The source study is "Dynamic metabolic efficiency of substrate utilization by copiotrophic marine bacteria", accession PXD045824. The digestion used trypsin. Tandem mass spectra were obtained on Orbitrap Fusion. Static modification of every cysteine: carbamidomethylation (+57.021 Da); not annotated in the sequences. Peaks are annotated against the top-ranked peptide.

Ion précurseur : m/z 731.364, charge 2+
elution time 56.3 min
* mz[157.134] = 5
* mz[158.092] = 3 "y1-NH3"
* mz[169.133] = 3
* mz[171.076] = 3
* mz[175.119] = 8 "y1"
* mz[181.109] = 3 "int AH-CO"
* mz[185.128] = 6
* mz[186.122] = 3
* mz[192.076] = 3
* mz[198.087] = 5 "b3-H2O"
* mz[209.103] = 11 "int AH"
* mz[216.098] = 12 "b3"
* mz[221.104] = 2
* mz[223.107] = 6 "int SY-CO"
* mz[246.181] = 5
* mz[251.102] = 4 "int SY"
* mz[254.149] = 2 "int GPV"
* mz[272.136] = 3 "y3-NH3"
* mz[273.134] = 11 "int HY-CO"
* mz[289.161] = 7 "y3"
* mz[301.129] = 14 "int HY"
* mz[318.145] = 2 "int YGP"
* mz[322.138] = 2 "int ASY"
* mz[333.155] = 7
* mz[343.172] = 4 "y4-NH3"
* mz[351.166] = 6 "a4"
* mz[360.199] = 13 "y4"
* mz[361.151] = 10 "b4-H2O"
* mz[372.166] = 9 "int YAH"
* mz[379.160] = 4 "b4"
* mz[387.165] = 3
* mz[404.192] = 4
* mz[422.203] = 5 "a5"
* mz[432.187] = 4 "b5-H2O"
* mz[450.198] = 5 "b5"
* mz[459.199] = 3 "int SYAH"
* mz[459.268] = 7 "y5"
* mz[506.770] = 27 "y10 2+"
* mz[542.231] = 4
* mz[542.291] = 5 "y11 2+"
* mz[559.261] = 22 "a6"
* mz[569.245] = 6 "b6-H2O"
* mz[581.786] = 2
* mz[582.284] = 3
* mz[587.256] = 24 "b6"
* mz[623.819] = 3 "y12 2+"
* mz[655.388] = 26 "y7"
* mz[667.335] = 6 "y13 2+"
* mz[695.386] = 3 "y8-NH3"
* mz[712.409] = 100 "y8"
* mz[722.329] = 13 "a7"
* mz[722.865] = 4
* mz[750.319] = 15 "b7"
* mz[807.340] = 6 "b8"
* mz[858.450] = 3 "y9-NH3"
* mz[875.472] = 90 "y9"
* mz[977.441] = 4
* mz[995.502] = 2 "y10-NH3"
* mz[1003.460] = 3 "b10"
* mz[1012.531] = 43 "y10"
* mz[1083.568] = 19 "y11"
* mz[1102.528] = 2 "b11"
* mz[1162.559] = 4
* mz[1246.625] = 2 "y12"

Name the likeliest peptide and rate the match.
1. GASYAHYGPVVAGGR - 0.99

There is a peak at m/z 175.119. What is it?
What appears at m/z 175.119 is y1, namely the last residue (R), charge 1+.

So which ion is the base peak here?
What appears at m/z 712.409 is y8, namely the last 8 residues (GPVVAGGR), charge 1+.

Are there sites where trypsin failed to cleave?
The peptide contains none.